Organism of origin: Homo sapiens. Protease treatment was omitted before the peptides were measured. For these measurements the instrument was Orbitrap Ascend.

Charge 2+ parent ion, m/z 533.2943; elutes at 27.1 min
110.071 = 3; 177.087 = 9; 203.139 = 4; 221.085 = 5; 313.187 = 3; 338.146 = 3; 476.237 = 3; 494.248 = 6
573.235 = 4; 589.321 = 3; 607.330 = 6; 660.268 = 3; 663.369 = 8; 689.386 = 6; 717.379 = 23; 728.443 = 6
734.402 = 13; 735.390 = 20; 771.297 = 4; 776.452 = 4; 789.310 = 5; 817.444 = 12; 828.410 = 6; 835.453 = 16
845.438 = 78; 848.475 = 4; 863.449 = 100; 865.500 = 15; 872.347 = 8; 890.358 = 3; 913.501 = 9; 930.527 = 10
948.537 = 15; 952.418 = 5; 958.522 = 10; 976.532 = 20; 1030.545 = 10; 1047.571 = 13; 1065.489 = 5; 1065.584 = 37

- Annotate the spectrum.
  y2 +IA (203.139) | y6 (728.443) | y7 +H (865.500) | b3 +EAH (338.146) | b4 +R (494.248) | b5 +I (607.330) | b6 +Q (735.390) | b7 +Q (863.449) | b8 +I (976.532) | y3-H2O (313.187) | y7-NH3 (848.475) | b4-H2O (476.237) | b5-H2O (589.321) | b6-H2O (717.379) | b7-H2O (845.438) | b8-H2O (958.522) | a7 (835.453) | a8 (948.537) | precursor (1065.584) | imm H (110.071)

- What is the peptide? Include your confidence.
  EAHRIQQIA [confident]

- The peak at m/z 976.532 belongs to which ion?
  The peak at m/z 976.532 is assigned to b8, which represents the first 8 residues (EAHRIQQI), charge 1+.

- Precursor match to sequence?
  The error is +1.3 ppm, given a calculated m/z of 533.2936.

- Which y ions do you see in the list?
  y2, y6 and y7.